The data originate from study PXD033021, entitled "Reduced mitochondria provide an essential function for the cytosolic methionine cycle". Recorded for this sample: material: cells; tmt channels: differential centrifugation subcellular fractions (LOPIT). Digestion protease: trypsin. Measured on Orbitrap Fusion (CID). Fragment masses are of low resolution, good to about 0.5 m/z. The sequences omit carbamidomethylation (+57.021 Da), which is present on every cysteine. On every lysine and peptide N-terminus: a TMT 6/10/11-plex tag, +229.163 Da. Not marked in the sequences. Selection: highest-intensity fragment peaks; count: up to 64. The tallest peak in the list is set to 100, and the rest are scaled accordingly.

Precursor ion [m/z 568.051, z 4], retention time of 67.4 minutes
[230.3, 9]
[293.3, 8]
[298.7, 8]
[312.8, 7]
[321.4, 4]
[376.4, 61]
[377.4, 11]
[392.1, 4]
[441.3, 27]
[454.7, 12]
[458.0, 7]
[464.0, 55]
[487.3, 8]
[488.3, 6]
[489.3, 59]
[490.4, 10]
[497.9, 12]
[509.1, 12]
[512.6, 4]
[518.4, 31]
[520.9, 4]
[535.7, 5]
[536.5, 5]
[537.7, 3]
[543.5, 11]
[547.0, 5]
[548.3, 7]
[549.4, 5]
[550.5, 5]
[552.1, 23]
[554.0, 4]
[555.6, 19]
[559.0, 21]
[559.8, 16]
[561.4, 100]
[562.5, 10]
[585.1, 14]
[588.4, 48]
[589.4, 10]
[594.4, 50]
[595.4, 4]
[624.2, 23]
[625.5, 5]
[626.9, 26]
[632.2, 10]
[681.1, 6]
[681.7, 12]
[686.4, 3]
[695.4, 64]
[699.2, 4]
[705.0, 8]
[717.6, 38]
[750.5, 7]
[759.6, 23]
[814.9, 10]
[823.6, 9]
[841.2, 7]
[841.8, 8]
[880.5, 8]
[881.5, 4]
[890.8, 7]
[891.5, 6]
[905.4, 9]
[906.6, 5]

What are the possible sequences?
#1 QEHQELEEHYEVLK | 99%

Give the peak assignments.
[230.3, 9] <unknown>
[293.3, 8] <unknown>
[298.7, 8] <unknown>
[312.8, 7] <b3++>
[321.4, 4] <unknown>
[376.4, 61] <y1>
[377.4, 11] <y1 isotope>
[392.1, 4] <unknown>
[441.3, 27] <unknown>
[454.7, 12] <unknown>
[458.0, 7] <unknown>
[464.0, 55] <b9+++ or y9+++>
[487.3, 8] <b2>
[488.3, 6] <unknown>
[489.3, 59] <y2>
[490.4, 10] <y2 isotope>
[497.9, 12] <b6++>
[509.1, 12] <unknown>
[512.6, 4] <unknown>
[518.4, 31] <b10+++>
[520.9, 4] <unknown>
[535.7, 5] <unknown>
[536.5, 5] <unknown>
[537.7, 3] <unknown>
[543.5, 11] <unknown>
[547.0, 5] <unknown>
[548.3, 7] <unknown>
[549.4, 5] <unknown>
[550.5, 5] <unknown>
[552.1, 23] <unknown>
[554.0, 4] <unknown>
[555.6, 19] <unknown>
[559.0, 21] <unknown>
[559.8, 16] <unknown>
[561.4, 100] <b11+++>
[562.5, 10] <unknown>
[585.1, 14] <unknown>
[588.4, 48] <y3>
[589.4, 10] <y3 isotope>
[594.4, 50] <b12+++>
[595.4, 4] <unknown>
[624.2, 23] <b3>
[625.5, 5] <unknown>
[626.9, 26] <b8++>
[632.2, 10] <b13+++ or y13-H2O+++>
[681.1, 6] <unknown>
[681.7, 12] <unknown>
[686.4, 3] <unknown>
[695.4, 64] <b9++ or y9++>
[699.2, 4] <unknown>
[705.0, 8] <unknown>
[717.6, 38] <y4>
[750.5, 7] <unknown>
[759.6, 23] <y10++>
[814.9, 10] <unknown>
[823.6, 9] <y11++>
[841.2, 7] <unknown>
[841.8, 8] <b11++>
[880.5, 8] <y5>
[881.5, 4] <unknown>
[890.8, 7] <b12++>
[891.5, 6] <unknown>
[905.4, 9] <unknown>
[906.6, 5] <unknown>

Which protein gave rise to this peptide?
Uncharacterized protein (PAPYR_5296, A0ABQ8UHS0), residues 1526 to 1539.

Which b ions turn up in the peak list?
b2, b3, b6, b8, b10, b11 and b12.

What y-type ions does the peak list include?
y1, y2, y3, y4, y5, y10 and y11.

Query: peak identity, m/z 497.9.
For m/z 497.9, the assignment is b6++: the first 6 residues (QEHQEL), charge 2+.